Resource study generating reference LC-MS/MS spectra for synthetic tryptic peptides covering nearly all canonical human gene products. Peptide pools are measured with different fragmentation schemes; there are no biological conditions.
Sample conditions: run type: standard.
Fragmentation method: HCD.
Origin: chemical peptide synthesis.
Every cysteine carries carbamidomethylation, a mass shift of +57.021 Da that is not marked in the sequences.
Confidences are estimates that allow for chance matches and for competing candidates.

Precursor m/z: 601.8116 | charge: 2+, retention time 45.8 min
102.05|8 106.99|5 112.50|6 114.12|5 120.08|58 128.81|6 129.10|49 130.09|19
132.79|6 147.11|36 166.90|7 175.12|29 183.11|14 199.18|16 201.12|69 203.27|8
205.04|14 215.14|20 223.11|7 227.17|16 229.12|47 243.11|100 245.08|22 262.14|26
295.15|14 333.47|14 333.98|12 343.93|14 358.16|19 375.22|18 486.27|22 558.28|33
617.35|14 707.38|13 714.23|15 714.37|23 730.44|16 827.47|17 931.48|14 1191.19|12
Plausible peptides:
* VEEDLELLDK (prob. 0.99)
PTMs: none; Formula: C52H87N11O21; Calculated monoisotopic mass: 1201.6078 Da; Precursor mass error: +0.7 ppm; Matched intensity: 37%; Bond coverage: 7 of 9; Residues the ladder does not order: V1-E2, E6-L7
Fragment assignments:
m/z 147.11: y1 +K
m/z 262.14: y2 +D
m/z 375.22: y3 +L
m/z 617.35: y5 +EL
m/z 730.44: y6 +L
m/z 229.12: b2 +VE
m/z 358.16: b3 +E
m/z 129.10: y1-H2O
m/z 130.09: y1-NH3
m/z 201.12: a2
m/z 102.05: immonium E